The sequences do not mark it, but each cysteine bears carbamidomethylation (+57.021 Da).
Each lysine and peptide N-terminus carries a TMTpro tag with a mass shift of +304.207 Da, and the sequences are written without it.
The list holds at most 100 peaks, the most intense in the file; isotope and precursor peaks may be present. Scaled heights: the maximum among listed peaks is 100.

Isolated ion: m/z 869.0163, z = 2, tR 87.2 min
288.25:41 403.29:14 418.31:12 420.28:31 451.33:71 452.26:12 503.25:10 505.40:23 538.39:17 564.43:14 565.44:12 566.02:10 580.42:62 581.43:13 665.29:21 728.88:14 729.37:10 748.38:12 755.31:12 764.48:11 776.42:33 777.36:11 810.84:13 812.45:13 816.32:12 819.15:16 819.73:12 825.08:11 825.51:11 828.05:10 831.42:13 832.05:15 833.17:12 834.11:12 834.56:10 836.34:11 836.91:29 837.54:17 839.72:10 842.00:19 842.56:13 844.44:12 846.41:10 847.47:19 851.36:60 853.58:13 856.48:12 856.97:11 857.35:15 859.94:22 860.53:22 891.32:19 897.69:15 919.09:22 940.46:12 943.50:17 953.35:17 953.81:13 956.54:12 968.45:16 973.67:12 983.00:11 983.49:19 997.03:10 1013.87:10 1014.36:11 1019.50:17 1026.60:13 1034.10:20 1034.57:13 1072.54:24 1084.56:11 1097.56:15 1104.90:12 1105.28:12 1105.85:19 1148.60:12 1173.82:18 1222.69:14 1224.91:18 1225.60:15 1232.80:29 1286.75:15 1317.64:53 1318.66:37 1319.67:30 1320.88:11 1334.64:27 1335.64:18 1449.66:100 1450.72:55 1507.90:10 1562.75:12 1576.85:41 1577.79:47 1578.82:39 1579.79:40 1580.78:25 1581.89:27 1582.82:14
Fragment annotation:
* 451.33 = y1 +K
* 564.43 = y2 +L
* 764.48 = y4 +AE
* 1232.80 = y8
* 418.31 = b1 +L
* 505.40 = b2 +S
* 973.67 = b6
* 1173.82 = b8 +AE
* 1286.75 = b9 +L
* 842.56 = b5-H2O
* 1026.60 = b7-H2O
* 452.26 = y1 isotope
Suggested sequence: LSPEELAELK
Probability correct: 90%
Chemical formula: C66[13C]14H135N13[15N]4O24
Precursor mass error: -2.1 ppm
Bonds covered: 5 of 9
Protein: tRNA (uracil-5-)-methyltransferase homolog A (TRMT2A, Q8IZ69)
Position in protein: 337-346
Measured neutral mass: 1736.018 Da
Order taken from the database: P3-L6, A7-E8

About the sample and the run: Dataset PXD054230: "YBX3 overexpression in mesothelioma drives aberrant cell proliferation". Sample species: Homo sapiens. The study examines changes in RNA-binding proteins in malignant pleural mesothelioma using orthogonal organic phase separation (OOPS). Interfaces (RNA-bound proteins) and inputs (total proteome) of three patient-derived mesothelioma cell lines and healthy primary control cells grown under standard conditions were TMT-multiplexed and analysed, with each deposited result covering all cell lines. The sample: material: cultured cells; extract: OOPS interface (RNA-bound proteins); mixed conditions: mesothelioma patient-derived cell lines 7T, 8T, 13T and healthy primary control cells. Protease: trypsin. Fragmentation by CID; spectra measured on Orbitrap Fusion Lumos. Fragments were measured at unit resolution, so match them within 0.5 m/z.